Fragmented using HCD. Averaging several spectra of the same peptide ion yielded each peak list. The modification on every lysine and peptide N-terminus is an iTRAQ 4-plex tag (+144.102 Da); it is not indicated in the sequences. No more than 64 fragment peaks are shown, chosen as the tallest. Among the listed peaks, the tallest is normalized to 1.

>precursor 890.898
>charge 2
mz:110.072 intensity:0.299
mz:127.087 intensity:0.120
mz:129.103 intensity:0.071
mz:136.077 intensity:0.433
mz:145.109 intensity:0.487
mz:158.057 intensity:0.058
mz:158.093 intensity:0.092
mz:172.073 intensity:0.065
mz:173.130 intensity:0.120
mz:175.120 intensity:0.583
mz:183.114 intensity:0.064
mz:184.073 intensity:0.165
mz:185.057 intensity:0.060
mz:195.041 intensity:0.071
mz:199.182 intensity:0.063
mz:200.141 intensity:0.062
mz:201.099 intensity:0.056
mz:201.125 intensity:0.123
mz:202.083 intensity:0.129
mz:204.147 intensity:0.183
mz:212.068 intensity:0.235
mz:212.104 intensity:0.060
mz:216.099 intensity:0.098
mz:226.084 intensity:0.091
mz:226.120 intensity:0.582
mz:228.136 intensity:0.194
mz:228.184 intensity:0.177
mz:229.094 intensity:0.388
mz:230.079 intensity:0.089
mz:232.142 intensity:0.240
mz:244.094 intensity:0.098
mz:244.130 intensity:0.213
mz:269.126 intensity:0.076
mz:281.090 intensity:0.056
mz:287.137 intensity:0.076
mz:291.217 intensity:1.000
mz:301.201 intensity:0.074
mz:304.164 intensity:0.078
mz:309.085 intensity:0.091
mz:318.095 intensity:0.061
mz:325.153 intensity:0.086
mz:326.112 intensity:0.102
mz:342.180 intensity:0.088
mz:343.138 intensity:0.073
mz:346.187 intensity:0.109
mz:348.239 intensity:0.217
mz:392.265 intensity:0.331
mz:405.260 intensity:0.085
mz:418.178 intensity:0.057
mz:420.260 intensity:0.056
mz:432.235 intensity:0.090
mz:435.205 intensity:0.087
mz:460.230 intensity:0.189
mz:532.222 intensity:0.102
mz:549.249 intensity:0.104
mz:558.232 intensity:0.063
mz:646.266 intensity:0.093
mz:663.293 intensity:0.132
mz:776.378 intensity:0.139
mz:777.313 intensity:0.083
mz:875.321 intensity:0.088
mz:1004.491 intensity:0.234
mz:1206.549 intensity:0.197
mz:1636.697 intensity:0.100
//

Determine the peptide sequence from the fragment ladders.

Precursor neutral mass is 1779.781 Da (m/z 890.898, charge state 2+).

y series, reading in from the C-terminus, initial value water plus a proton (19.018):
y1 175.120: +156.102 = R
y2 304.164: +129.044 = E
y3 435.205: +131.041 = M
y4 549.249: +114.044 = N
y5 663.293: +114.044 = N
y6 776.378: +113.085 = L/I
y8 1004.491: +228.113 = a gap consistent with D + L/I, or E + V, or M + P
y10 1206.549: +202.058 = a gap consistent with A + M, or C + V, or D + S
The last y ion falls 574.24 short of MH+, which corresponds to an unassigned stretch

Here is the b series, read from the N-terminus and starting from a proton (1.007):
b1 232.142: +231.135 = S with the terminal +144.10
b2 346.187: +114.045 = N
b3 460.230: +114.043 = N
b? 777.313: +317.083 = an unassigned stretch

Across the two ladders, b 460.230 to the complement of y 1206.549: 115.02 = D

Partial sequence: SNND<202.058><228.113>LNNMER. L = Leu or Ile.

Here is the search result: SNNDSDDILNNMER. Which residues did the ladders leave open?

202.058 = SD (calculated 202.059)
228.113 = DI (calculated 228.111)
Peptide mass: 1779.782 Da (calculated).

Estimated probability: 0.99
Ions assigned: 175.120 y1; 304.164 y2; 435.205 y3; 549.249 y4; 663.293 y5; 776.378 y6; 1004.491 y8; 1206.549 y10; 232.142 b1; 346.187 b2; 460.230 b3; 777.313 b6; 158.093 y1-17; 287.137 y2-17; 418.178 y3-17; 532.222 y4-17; 646.266 y5-17; 558.232 b4-17; 875.321 b7-17; 204.147 a1; 432.235 a3; 318.095 internal-DSD; 342.180 internal-LNN; 145.109 whole tag